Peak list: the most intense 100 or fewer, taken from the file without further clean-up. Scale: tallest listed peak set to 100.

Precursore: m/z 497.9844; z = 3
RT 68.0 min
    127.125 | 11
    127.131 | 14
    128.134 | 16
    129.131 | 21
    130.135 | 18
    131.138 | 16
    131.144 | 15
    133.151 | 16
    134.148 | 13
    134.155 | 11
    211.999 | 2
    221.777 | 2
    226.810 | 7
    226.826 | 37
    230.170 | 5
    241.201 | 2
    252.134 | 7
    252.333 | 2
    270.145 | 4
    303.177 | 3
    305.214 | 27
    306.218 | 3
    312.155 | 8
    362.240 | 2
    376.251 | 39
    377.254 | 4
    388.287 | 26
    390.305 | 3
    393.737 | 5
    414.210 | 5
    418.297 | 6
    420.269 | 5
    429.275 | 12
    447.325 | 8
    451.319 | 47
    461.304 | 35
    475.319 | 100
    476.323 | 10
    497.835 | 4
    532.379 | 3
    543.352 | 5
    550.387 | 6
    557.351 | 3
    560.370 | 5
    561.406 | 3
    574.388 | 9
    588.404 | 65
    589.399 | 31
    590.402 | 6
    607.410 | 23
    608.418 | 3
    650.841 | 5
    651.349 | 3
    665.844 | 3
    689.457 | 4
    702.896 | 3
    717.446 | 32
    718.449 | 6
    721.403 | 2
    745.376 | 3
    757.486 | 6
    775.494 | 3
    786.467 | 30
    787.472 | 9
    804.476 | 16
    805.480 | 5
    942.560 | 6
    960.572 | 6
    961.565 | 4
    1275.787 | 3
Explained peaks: none
Putative IDs: unidentified
Neutral mass: 1490.931 Da

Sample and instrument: Digestion was done with trypsin. Instrument: Orbitrap Fusion Lumos.